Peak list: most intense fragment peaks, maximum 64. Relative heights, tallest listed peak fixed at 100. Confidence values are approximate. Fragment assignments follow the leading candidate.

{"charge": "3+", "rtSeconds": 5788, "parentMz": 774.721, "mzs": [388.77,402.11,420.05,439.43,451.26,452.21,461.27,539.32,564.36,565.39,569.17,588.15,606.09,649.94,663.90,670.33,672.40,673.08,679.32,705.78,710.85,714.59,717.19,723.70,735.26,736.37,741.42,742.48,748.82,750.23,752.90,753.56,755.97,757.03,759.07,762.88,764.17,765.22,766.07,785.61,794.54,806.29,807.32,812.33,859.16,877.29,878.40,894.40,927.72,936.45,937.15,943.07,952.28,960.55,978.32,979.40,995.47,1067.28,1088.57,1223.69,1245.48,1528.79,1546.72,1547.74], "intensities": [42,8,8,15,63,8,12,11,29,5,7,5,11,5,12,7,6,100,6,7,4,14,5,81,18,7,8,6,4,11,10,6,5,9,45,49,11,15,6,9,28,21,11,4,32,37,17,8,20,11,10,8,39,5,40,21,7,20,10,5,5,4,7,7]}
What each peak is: y1 at 451.26, y2 at 564.36, y3 at 679.32, y4^2 at 388.77, y7^2 at 539.32, y10^2 at 673.08, y12^2 at 759.07, y13^2 at 794.54, y14^2 at 859.16, y15^2 at 952.28, y17^2 at 1067.28, b3 at 420.05, b4 at 606.09, b5 at 735.26, b6 at 806.29, b7 at 877.29, b8 at 978.32, b11 at 1245.48, b14 at 1546.72, b17^2 at 936.45, y10-H2O^2 at 663.90, y13-H2O^2 at 785.61, y15-H2O^2 at 943.07, b3-H2O at 402.11, b4-H2O at 588.15, b5-H2O at 717.19, b12-H2O^2 at 649.94, y5^2 or b7^2 at 439.43, y11-H2O^2 or b13-H2O^2 at 714.59, y11^2 or b13^2 at 723.70, y1 13C at 452.21, y2 13C at 565.39, b5 13C at 736.37, b6 13C at 807.32, b7 13C at 878.40, b8 13C at 979.40, b14 13C at 1547.74
Call: (ac)-M(ox)TEWEAATPAVAETPDIK(tmtpro) [high, 99%]
PTMs: acetylation on the N-terminus, oxidation on M1 and a TMTpro tag on K18
Molecular formula: C96[13C]7H161N21[15N]2O35S
Calculated mass: 2321.1422 Da
Matched intensity: 76%
Cleavages seen: 12 of 17
Organism: Mus musculus
Measured neutral mass: 2321.141 Da
Order taken from the database: T2-E3, P9-V11, A12-T14

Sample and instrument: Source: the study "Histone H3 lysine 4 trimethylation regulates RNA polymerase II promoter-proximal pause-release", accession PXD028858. Organism of origin: Mus musculus. The digesting enzyme was trypsin. The measurements used Orbitrap Fusion Lumos as the mass spectrometer and CID for fragmentation. Fragment m/z values are accurate only to about 0.5.